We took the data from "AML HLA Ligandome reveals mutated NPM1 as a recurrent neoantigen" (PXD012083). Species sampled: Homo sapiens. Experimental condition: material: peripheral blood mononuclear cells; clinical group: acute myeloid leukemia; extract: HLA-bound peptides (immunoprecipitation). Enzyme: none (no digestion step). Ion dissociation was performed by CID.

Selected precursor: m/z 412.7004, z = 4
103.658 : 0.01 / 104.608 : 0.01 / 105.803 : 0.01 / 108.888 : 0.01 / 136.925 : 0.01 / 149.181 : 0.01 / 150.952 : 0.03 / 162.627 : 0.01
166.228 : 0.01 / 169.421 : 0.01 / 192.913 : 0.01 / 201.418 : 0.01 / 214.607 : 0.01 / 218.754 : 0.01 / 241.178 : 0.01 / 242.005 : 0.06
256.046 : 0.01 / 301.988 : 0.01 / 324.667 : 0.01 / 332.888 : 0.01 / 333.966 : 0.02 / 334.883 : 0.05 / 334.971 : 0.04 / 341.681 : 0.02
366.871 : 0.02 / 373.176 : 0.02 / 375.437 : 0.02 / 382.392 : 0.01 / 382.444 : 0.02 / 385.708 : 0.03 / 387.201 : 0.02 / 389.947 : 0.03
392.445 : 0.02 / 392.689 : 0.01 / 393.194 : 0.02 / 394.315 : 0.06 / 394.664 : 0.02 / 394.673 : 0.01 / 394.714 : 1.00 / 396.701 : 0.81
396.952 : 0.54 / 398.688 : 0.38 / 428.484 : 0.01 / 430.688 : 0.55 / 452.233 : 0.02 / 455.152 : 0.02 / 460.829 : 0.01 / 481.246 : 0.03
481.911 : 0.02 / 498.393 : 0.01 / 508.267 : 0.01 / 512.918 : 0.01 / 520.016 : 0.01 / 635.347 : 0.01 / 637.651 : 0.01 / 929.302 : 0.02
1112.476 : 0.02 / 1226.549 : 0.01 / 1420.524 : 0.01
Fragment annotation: 393.19 [y3], 394.71 [y7^2], 452.23 [y8^2], 373.18 [b5^2], 430.69 [b6^2], 385.71 [y7-H2O^2], 396.70 [prec-CH4SO^4], 396.95 [prec-CH4SO^4+i]
Candidate: (ac)-M(ox)QRRDDPAARMSR
How sure: fairly confident, 90%
Mods: acetylation on the N-terminus and oxidation on M1
Molecular formula: C63H110N26O22S2
Calculated monoisotopic mass: 1646.7729 Da
Precursor error: -0.3 ppm
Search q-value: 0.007
Protein: KH domain-containing, RNA-binding, signal transduction-associated protein 1 (KHDRBS1, Q07666)
Species: Homo sapiens
Neutral mass: 1646.772 Da
Order taken from the database: M1-D5, P7-R10, M11-R13